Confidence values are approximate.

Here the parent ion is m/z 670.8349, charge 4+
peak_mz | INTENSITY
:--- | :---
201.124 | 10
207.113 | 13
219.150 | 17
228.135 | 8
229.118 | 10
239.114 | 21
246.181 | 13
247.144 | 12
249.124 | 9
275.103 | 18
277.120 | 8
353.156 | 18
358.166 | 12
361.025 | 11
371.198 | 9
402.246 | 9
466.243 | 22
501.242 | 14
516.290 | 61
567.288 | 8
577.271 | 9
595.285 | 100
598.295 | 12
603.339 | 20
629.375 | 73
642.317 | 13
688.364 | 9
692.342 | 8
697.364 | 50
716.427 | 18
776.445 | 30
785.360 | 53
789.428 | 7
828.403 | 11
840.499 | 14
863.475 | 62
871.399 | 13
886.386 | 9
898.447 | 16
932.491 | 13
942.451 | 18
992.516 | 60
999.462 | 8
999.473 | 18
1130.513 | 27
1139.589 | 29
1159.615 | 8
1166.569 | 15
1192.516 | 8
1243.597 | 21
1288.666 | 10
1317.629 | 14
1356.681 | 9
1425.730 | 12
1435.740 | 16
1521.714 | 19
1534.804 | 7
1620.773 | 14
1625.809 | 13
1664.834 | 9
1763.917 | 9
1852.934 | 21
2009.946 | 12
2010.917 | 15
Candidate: TNREPVMNLAEHEVQDTLDELVK
Confidence: 99%
PTMs: none
Elemental formula: C113H186N32O41S
Theoretical neutral mass: 2679.3174 Da
Explained intensity: 22%
Protein: YceH family protein (HWQ14_18965, A0A7H8UIC3)
Protein positions: 42-64
Organism: Enterobacter cloacae
Measured neutral mass: 2679.310 Da
Order not shown by the fragments: T1-E4, A10-E11, D16-T17, D19-L21, V22-K23
Ion assignments: 246.181 y2+, 603.339 y5+, 716.427 y6+, 932.491 y8+, 1159.615 y10+, 1288.666 y11+, 1425.730 y12+, 1625.809 y14+, 1852.934 y16+, 501.242 b4+, 598.295 b5+, 697.364 b6+, 828.403 b7+, 942.451 b8+, 1521.714 b13+, 1620.773 b14+

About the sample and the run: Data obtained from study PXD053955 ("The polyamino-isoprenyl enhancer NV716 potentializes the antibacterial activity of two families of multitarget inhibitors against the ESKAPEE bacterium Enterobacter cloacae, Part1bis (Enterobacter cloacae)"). This sample is of Enterobacter cloacae origin. Experimental condition: strain: ATCC 23355; material: cell lysate; extract: streptavidin enrichment of click-labelled proteins. Proteins were cut into peptides with trypsin. The mass spectrometer used for acquisition was Q Exactive Plus. Processing: isotope clusters collapsed and converted to charge 1; other peaks left as measured.